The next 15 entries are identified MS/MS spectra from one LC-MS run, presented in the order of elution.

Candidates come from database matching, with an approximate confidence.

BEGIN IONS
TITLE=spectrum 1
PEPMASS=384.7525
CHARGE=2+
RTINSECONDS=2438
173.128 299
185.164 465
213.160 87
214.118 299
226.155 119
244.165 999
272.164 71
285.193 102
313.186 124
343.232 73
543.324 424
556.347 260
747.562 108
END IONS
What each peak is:
244.165: y2
343.232: y3
556.347: y6
213.160: b2
226.155: y2-H2O
185.164: a2
214.118: internal-VGG
313.186: internal-VGGV
ID: IVGGVVPK
Confidence in the match: probable, 90%
Explained intensity: 71%

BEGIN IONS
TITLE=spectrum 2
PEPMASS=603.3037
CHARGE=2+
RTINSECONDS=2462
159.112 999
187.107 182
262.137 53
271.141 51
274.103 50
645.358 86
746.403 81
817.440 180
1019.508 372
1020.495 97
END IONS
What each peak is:
262.137: y2
645.358: y6
746.403: y7
817.440: y8
1019.508: y10
187.107: b2
159.112: a2
271.141: internal-AQA
274.103: internal-SDA
ID: SVSDATAQAIDK
Confidence in the match: probable, 90%
Explained intensity: 96%

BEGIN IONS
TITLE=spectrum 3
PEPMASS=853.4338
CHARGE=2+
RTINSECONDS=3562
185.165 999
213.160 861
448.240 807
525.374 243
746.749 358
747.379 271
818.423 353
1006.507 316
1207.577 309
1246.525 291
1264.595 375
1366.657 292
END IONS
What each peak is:
448.240: y4
747.379: y7
818.423: y8
1006.507: y10
1207.577: y12
1264.595: y13
213.160: b2
185.165: a2
ID: VLAGTGSNSTAEAVEATK
Confidence in the match: probable, 90%
Explained intensity: 78%

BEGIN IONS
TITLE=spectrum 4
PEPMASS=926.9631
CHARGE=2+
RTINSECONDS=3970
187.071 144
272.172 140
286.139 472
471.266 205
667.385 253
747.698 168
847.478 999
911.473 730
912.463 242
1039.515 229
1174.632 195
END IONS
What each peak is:
272.172: y2
471.266: y5
667.385: y7
911.473: y9
187.071: b2
286.139: b3
847.478: y9-CH4SO
1174.632: y12-CH4SO
ID: GEVLSEQAQPM(+15.99)PVGAAPR
Confidence in the match: probable, 90%
Explained intensity: 83%

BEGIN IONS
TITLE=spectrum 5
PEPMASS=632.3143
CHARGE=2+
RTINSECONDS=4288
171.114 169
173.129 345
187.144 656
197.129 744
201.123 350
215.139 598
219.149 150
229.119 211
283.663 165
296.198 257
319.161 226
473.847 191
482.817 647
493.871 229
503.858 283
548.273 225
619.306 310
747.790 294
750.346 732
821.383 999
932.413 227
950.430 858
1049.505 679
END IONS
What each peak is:
319.161: y3
548.273: y5
619.306: y6
750.346: y7
821.383: y8
950.430: y9
1049.505: y10
215.139: b2
932.413: y9-H2O
197.129: b2-H2O
296.198: b3-H2O
187.144: a2
173.129: internal-TV-CO
201.123: internal-TV
229.119: internal-VE
ID: ITVEAMATQGDK
Confidence in the match: confident, 99%
Explained intensity: 78%

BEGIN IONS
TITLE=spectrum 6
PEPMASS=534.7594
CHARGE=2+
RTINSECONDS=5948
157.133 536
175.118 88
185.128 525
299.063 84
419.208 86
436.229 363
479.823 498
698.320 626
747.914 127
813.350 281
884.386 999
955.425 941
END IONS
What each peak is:
175.118: y1
436.229: y3
698.320: y5
813.350: y6
884.386: y7
955.425: y8
185.128: b2
157.133: a2
ID: IAADFDNFR
Confidence in the match: confident, 99%
Explained intensity: 85%

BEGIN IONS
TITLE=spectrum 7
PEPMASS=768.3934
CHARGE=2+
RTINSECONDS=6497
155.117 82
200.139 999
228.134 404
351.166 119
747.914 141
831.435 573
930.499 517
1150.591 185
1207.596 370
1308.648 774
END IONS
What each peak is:
831.435: y8
930.499: y9
1150.591: y11
1207.596: y12
1308.648: y13
228.134: b2
200.139: a2
ID: NITGGYVSQALAGER
Confidence in the match: probable, 90%
Explained intensity: 92%

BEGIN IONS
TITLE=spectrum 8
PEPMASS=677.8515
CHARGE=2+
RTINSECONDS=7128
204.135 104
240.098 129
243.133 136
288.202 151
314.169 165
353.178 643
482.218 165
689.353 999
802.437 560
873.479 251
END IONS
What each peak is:
288.202: y2
689.353: y7
802.437: y8
873.479: y9
240.098: b2
353.178: b3
482.218: b4
243.133: internal-LE
314.169: internal-LEA
ID: (-17.03)-QQLEALGGSAELR
Confidence in the match: confident, 99%
Explained intensity: 97%

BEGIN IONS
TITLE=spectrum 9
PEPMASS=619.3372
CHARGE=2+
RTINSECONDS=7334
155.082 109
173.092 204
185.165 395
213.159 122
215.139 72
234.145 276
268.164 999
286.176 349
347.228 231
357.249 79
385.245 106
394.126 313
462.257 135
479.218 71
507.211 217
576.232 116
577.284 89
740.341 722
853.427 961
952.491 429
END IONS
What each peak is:
234.145: y2
347.228: y3
462.257: y4
577.284: y5
740.341: y6
853.427: y7
952.491: y8
173.092: b2
286.176: b3
385.245: b4
155.082: b2-H2O
268.164: b3-H2O
357.249: a4
185.165: internal-LV-CO
213.159: internal-LV
215.139: internal-TL
394.126: internal-YDD
507.211: internal-IYDD
ID: ATLVIYDDLSK
Confidence in the match: confident, 99%
Explained intensity: 97%

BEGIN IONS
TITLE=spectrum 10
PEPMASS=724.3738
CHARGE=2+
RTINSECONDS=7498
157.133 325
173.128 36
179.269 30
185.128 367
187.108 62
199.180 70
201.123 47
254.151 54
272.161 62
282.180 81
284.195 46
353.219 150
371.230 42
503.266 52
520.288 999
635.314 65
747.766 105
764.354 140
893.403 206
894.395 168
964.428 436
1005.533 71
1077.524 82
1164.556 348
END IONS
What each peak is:
520.288: y4
635.314: y5
764.354: y6
893.403: y7
964.428: y8
1077.524: y9
1164.556: y10
185.128: b2
284.195: b3
371.230: b4
503.266: y4-NH3
353.219: b4-H2O
157.133: a2
173.128: internal-SL-CO
187.108: internal-VS
201.123: internal-SL
254.151: internal-SLA-H2O
272.161: internal-SLA
ID: ALVSLAEEDPTFR
Confidence in the match: confident, 99%
Explained intensity: 87%

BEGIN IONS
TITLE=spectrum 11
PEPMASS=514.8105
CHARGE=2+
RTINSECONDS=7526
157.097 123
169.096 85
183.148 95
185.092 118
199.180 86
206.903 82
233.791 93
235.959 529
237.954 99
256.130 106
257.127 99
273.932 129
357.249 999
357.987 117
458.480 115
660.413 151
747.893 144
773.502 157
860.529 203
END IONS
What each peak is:
357.249: y3
660.413: y6
773.502: y7
860.529: y8
169.096: b2
256.130: b3
157.097: internal-PS-CO
185.092: internal-PS
ID: APSLGFVPLK
Confidence in the match: probable, 90%
Explained intensity: 55%

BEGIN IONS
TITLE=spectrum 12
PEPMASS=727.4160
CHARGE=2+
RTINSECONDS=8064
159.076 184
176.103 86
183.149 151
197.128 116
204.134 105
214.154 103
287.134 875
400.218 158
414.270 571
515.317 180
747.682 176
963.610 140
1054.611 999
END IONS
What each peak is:
204.134: y2
414.270: y4
515.317: y5
1054.611: y10
159.076: b2
287.134: b3
400.218: b4
ID: SAQLPISLETPIGK
Confidence in the match: probable, 90%
Explained intensity: 80%

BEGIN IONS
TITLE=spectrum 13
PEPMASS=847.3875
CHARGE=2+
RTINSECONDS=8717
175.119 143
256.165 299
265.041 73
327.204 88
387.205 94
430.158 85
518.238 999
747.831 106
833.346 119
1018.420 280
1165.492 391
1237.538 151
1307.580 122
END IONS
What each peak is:
175.119: y1
518.238: y4
833.346: y7
1018.420: y9
1165.492: y10
256.165: b3
387.205: b4
ID: AALMAAFNAAEDPMDR
Confidence in the match: probable, 90%
Explained intensity: 79%

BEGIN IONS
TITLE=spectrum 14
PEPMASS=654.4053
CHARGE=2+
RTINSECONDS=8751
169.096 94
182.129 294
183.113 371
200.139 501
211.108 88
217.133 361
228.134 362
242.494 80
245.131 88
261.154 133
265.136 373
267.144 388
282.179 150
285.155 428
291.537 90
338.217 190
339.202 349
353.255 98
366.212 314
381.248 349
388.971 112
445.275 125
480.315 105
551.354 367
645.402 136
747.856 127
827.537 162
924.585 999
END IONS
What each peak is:
261.154: y2
445.275: y4
827.537: y8
924.585: y9
228.134: b2
285.155: b3
211.108: b2-NH3
267.144: b3-H2O
366.212: b4-H2O
200.139: a2
645.402: precursor-H2O^2
169.096: internal-PA
282.179: internal-PAL
381.248: internal-VPAL
480.315: internal-PALVV
551.354: internal-PALVVA
ID: QVGVPALVVALNK
Confidence in the match: probable, 95%
Explained intensity: 65%

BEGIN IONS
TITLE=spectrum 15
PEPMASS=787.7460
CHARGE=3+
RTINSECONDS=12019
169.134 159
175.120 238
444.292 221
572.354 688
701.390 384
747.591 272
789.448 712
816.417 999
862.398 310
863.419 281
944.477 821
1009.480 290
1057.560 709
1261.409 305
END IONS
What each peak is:
175.120: y1
444.292: y4
572.354: y5
701.390: y6
816.417: y7
944.477: y8
1057.560: y9
862.398: b7
1009.480: b8
ID: LPNFFENFPVVLQDEQGIVR
Confidence in the match: probable, 90%
Explained intensity: 73%

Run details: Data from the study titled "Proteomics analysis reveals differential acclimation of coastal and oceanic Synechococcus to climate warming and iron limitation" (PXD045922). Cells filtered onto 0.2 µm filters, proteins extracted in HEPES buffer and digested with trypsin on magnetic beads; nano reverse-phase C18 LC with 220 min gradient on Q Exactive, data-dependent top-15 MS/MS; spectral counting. The peptides come from proteins digested with trypsin. Mass spectrometer used: Q Exactive.